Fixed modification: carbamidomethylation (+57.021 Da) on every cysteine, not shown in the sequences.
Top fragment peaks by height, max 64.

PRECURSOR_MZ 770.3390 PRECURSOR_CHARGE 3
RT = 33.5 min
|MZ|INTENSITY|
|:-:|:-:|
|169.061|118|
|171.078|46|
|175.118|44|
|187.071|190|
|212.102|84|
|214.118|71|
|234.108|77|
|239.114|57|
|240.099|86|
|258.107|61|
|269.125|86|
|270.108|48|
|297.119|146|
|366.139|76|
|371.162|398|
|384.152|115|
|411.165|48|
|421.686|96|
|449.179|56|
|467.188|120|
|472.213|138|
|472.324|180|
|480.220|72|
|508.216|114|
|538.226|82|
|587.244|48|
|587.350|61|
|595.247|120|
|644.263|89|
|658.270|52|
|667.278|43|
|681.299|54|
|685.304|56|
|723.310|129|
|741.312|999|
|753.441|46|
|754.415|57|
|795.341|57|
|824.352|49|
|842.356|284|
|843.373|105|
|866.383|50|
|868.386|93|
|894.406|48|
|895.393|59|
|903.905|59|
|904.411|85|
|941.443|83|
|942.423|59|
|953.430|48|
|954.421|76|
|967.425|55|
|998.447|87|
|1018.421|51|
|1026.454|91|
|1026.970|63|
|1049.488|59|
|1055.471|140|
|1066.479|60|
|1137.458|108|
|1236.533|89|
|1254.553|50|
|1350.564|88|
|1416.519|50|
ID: EGAGSTAGTDHGNVNVTPGDTHSQ, probability 99%
Calculated monoisotopic mass: 2307.9952 Da; Intensity explained: 69%; Bond coverage: 14 of 23; Protein's organism: Ramazzottius varieornatus; Precursor neutral mass: 2307.995 Da
Ion assignments: {"741.312": "y7", "371.162": "y3", "842.356": "y8", "187.071": "b2", "297.119": "b4-H2O", "1055.471": "y10", "472.213": "y4", "723.310": "y7-H2O", "595.247": "int. PGDTHS", "169.061": "b2-H2O", "384.152": "b5-H2O", "508.216": "int. PGDTH", "1137.458": "b13-H2O", "421.686": "y8++", "868.386": "y17++", "1026.454": "y21++", "644.263": "y6", "1236.533": "b14-H2O", "1350.564": "b15-H2O", "240.099": "b3-H2O", "904.411": "y18++ M+1", "941.443": "y9", "234.108": "y2", "954.421": "y19++", "214.118": "int. NV", "258.107": "b3", "895.393": "y18-NH3++", "903.905": "y18++", "239.114": "int. TH", "1254.553": "b14", "824.352": "y8-H2O", "587.244": "y5", "411.165": "int. GTDH", "270.108": "int. PGD"}

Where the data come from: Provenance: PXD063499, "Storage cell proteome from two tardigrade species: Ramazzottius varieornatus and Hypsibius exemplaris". Species listed for the study: Ramazzottius varieornatus and Hypsibius exemplaris. Conditions of this sample: material: storage cells; treatment: starved 48 h. Enzymatic digestion was performed using trypsin. Fragmentation was carried out by HCD, with Orbitrap Exploris 480 as the instrument.